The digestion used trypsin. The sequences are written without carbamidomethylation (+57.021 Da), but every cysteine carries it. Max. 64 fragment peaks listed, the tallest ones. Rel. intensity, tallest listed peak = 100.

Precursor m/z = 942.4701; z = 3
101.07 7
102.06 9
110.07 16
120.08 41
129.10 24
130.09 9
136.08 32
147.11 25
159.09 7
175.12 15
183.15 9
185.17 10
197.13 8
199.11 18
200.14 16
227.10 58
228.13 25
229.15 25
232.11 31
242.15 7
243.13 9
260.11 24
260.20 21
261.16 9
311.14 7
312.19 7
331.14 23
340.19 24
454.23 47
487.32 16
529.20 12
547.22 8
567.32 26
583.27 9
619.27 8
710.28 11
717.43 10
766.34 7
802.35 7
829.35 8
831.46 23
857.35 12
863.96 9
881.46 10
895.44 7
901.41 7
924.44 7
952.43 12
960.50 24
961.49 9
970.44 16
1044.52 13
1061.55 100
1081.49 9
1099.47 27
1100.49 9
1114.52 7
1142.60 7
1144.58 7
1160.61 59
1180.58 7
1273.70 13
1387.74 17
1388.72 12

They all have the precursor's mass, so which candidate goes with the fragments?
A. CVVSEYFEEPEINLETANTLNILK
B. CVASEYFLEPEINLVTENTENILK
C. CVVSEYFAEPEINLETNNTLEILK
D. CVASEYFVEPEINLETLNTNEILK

Select B (CVASEYFLEPEINLVTENTENILK). Ion types: b and y; matched: 4 for A, 17 for B, 3 for C and 9 for D.

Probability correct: 99%
Explained peaks:
147.11,y1+
260.20,y2+
487.32,y4+
831.46,y7+
960.50,y8+
1061.55,y9+
1160.61,y10+
1273.70,y11+
1387.74,y12+
863.96,y15++
260.11,b2+
331.14,b3+
547.22,b5+
710.28,b6+
857.35,b7+
970.44,b8+
1099.47,b9+
129.10,y1-H2O+
130.09,y1-NH3+
1044.52,y9-NH3+
1142.60,y10-H2O+
529.20,b5-H2O+
952.43,b8-H2O+
232.11,a2+
829.35,a7+
199.11,int. EP-CO
200.14,int. IN-CO
227.10,int. EP
228.13,int. IN
243.13,int. LE
261.16,int. FL
311.14,int. YF
340.19,int. LEP
454.23,int. PEIN
102.06,Imm-E
120.08,Imm-F
136.08,Imm-Y